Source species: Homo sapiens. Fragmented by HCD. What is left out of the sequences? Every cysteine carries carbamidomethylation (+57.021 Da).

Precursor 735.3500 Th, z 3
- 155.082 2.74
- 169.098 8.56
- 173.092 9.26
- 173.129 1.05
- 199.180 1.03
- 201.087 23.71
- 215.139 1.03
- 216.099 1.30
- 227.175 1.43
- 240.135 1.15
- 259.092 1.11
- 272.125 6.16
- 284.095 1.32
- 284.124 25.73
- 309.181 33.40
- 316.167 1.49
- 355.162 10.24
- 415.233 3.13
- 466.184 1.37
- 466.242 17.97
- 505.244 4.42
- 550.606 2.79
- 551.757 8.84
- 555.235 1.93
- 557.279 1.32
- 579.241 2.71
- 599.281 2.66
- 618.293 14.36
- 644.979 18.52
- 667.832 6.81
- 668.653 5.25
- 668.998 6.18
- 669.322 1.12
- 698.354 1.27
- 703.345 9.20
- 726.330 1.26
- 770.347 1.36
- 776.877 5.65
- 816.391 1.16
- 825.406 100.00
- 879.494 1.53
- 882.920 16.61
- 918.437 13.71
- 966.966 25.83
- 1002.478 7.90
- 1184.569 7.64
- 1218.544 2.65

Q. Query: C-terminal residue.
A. Tyrosine, written Y.

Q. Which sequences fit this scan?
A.
* AEAPADPFAVPEGRSQDARGY | 0.99

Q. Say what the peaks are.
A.
* 466.242 = y4
* 505.244 = y9 2+
* 618.293 = y11 2+
* 667.832 = y12 2+
* 703.345 = y13 2+
* 776.877 = y14 2+
* 825.406 = y15 2+
* 882.920 = y16 2+
* 918.437 = y17 2+
* 966.966 = y18 2+
* 644.979 = y18 3+
* 1002.478 = y19 2+
* 201.087 = b2
* 272.125 = b3
* 1218.544 = y11-NH3
* 173.092 = a2
* 169.098 = int(AP)
* 216.099 = int(SQ)
* 240.135 = int(APA)
* 284.124 = int(PAD)
* 316.167 = int(PFA)
* 355.162 = int(APAD)
* 415.233 = int(PFAV)
* 599.281 = int(PADPFA)